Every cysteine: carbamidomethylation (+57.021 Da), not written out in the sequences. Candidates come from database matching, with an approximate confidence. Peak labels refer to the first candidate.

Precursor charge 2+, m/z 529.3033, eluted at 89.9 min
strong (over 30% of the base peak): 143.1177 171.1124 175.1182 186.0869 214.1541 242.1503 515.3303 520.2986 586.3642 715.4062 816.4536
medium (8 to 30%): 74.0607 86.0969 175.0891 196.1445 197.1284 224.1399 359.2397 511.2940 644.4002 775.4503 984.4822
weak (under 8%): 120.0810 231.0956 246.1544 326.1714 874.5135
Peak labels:
  175.1182 y1
  246.1544 y2
  359.2397 y3
  515.3303 y5
  586.3642 y6
  715.4062 y7
  816.4536 y8
  242.1503 b2
  224.1399 b2-18
  326.1714 b3-17
  214.1541 a2
  520.2986 precursor-18(2+)
  231.0956 internal-TE
  74.0607 Imm-T
  86.0969 Imm-L/I
Candidate: QLTEAGVLAR
Match confidence: almost certain
PTMs: none
Calculated monoisotopic mass: 1056.5928 Da
Protein match: Propionyl-CoA:succinate CoA transferase (scpC, Q88RH5)
Position in protein: 75-84
Organism: Pseudomonas putida
Residues the ladder does not order: Q1-L2, G6-V7

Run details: The sample is from Pseudomonas putida KT2440. Conditions of this sample: strain: PaW85 (KT2440 isogenic); material: whole cells; genotype: wild type; medium: M9 glucose + casamino acids; time: mid-log phase. Proteins were subjected to digestion with trypsin. Instrument: LTQ Orbitrap XL.